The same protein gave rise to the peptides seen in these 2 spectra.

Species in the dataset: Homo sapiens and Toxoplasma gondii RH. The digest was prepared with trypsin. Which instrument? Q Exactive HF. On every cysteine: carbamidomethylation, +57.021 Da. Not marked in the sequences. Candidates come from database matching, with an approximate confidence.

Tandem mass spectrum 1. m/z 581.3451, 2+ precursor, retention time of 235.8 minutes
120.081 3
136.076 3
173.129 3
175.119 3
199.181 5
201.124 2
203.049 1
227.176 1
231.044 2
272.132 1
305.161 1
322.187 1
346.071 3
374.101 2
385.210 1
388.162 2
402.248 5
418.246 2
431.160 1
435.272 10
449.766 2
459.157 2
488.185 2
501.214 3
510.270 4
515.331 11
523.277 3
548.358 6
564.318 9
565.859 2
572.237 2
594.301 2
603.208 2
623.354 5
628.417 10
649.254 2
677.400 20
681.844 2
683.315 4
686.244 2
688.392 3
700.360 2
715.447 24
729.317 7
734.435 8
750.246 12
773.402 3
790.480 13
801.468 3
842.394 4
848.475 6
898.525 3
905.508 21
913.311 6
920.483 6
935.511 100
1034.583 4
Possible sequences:
1. LISNWIFLR (confidence 0.95)
Fragment annotation: 120.08 immonium F, 175.12 y1, 199.18 a2, 227.18 b2, 388.16 int(SNW), 418.25 y3-17, 435.27 y3, 548.36 y4, 734.44 y5, 848.48 y6, 935.51 y7

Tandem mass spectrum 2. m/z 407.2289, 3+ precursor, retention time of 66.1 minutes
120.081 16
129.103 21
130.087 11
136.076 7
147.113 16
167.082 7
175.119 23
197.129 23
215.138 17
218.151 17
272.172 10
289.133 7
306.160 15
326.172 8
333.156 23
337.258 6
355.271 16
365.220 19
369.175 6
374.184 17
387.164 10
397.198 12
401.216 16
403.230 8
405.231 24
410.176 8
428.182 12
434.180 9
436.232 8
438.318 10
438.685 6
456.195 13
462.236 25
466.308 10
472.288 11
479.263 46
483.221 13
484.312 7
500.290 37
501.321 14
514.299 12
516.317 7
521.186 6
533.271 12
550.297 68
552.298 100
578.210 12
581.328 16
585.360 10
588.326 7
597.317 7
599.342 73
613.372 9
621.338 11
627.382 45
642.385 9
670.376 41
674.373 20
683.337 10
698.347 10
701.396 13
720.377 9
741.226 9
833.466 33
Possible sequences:
1. KLLEDAANFAK (confidence 0.99)
Fragment annotation: 120.08 immonium F, 129.10 y1-18, 130.09 y1-17, 147.11 y1, 218.15 y2, 333.16 int(ANF), 337.26 b3-18, 355.27 b3, 365.22 y3, 462.24 y4-17, 466.31 b4-18, 479.26 y4, 484.31 b4, 533.27 y5-17, 550.30 y5, 581.33 b5-18, 599.34 b5, 621.34 y6, 642.39 a6, 670.38 b6

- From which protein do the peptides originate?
  P-type Ca(2+) transporter (BN1205_025160, B6KJD0, Toxoplasma gondii).

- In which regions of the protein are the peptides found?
  KLLEDAANFAK (641-651), LISNWIFLR (894-902).

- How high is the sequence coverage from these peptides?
  20 of 1093 residues covered (2%).